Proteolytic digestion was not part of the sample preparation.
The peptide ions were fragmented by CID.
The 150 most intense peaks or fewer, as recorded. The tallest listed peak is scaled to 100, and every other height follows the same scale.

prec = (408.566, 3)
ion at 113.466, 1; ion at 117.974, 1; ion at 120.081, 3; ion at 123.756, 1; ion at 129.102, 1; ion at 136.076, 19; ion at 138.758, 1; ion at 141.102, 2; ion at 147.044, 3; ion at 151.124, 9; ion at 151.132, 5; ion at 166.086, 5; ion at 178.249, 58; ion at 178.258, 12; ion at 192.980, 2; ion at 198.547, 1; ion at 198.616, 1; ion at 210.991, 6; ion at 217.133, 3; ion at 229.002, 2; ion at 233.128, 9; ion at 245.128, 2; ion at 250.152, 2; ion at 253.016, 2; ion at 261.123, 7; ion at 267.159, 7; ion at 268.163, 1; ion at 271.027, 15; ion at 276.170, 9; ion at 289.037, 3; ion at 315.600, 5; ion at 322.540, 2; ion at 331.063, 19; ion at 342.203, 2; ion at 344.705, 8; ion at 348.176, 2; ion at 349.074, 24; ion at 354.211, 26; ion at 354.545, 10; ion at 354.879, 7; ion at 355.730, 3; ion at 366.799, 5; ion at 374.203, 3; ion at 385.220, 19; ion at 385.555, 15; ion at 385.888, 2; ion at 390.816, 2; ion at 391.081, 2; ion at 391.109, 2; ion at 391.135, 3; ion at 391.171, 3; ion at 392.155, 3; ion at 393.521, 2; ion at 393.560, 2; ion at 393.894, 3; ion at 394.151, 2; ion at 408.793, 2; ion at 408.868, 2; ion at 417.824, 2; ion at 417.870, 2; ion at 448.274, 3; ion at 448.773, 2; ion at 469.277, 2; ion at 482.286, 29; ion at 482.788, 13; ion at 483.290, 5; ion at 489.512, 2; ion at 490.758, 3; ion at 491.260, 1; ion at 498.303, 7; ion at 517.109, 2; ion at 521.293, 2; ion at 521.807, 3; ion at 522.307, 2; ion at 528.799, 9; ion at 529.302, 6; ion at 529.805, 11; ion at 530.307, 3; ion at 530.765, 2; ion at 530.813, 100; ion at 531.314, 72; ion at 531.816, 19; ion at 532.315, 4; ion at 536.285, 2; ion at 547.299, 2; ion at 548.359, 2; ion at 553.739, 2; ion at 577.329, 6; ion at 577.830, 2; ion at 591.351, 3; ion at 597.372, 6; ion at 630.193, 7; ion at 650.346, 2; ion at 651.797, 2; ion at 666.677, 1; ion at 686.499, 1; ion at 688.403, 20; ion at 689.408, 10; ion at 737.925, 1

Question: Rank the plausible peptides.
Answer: {"YPFKPPKVTF": 0.99}

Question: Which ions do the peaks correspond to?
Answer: imm(F) (120.081) | imm(Y) (136.076) | y1 (166.086) | a2 (233.128) | b2 (261.123) | y6++ (344.705) | y9+++ (354.211) | y9+++ iso1 (354.545) | y9+++ iso2 (354.879) | y8++ (482.286) | y8++ iso1 (482.788) | y8++ iso2 (483.290) | b9-NH3++ (521.293) | y9-H2O++ (521.807) | y9-H2O++ iso1 (522.307) | b9++ (529.805) | b9++ iso1 (530.307) | y9++ (530.813) | y9++ iso1 (531.314) | y9++ iso2 (531.816) | y9++ iso3 (532.315) | b4 (536.285) | y5 (591.351) | y6 (688.403) | y6 iso1 (689.408)